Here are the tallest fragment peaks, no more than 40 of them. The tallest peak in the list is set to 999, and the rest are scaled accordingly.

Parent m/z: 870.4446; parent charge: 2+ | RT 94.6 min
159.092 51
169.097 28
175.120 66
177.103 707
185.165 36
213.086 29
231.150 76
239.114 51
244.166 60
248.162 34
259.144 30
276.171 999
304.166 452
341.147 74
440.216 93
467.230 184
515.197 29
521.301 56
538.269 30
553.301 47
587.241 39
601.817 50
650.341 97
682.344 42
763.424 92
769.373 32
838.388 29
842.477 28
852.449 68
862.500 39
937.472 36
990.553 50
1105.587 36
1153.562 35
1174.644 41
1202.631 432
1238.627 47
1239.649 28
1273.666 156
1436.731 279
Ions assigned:
248.162	y2 +TK
521.301	y5 +SSV
650.341	y6 +E
763.424	y7 +I
862.500	y8 +V
990.553	y9 +Q
1105.587	y10 +D
553.301	y10^2
1202.631	y11 +P
601.817	y11^2
1273.666	y12 +A
1436.731	y13 +Y
304.166	b2 +[Carbamidomethyl]-FV
467.230	b3 +Y
538.269	b4 +A
177.103	a1
276.171	a2
169.097	int AP
213.086	int PD
341.147	int PDQ
440.216	int PDQV
682.344	int PDQVIE
Rank 1: [Carbamidomethyl]-FVYAPDQVIESSVTK, probability 0.70
Precursor neutral mass: 1738.875 Da

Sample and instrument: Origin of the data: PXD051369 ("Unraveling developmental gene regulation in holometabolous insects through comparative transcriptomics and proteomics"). The sample is from Bombyx mori. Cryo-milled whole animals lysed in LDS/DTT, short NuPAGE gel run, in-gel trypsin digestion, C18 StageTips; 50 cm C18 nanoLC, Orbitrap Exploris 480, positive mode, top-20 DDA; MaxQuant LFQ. Recorded for this sample: material: whole animal; time: pupa, day 3 post-pupation; stage: pupa. The digestion used trypsin. Instrument = Orbitrap Exploris 480; fragmentation = HCD.